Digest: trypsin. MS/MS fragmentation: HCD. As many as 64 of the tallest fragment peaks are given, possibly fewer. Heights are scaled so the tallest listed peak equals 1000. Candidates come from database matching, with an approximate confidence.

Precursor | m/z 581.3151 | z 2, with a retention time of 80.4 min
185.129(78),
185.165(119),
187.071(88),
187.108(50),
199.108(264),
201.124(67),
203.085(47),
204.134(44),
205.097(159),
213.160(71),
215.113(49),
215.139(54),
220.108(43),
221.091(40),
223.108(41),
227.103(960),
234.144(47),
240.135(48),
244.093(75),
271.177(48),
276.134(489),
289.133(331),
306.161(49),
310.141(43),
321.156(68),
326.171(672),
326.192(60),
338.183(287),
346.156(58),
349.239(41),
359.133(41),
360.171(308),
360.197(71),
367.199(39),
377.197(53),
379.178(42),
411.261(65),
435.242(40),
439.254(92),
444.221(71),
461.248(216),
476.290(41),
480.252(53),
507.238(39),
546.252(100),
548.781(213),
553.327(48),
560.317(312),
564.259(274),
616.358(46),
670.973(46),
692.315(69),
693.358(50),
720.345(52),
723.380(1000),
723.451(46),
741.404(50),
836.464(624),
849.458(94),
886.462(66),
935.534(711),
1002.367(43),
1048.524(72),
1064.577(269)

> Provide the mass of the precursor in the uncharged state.
A neutral mass of 1160.616 Da follows from (m/z − 1.00728) × 2.

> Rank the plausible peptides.
PEVIYVTGGAR
Certainty: 0.99
Other candidates: none in contention

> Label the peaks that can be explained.
360.197	y(4)
461.248	y(5)
560.317	y(6)
723.380	y(7)
836.464	y(8)
935.534	y(9)
1064.577	y(10)
227.103	b(2)
326.171	b(3)
439.254	b(4)
444.221	y(5)-NH3
199.108	a(2)
411.261	a(4)
185.165	int. VI-CO
201.124	int. VT
213.160	int. VI
Apparently also in the isolation window: GWDLGGAGAGM[+15.9949]R (2+, m/z 582.27): b(3) 359.133, y(3) 379.178, y(5) 507.238, y(8) 692.315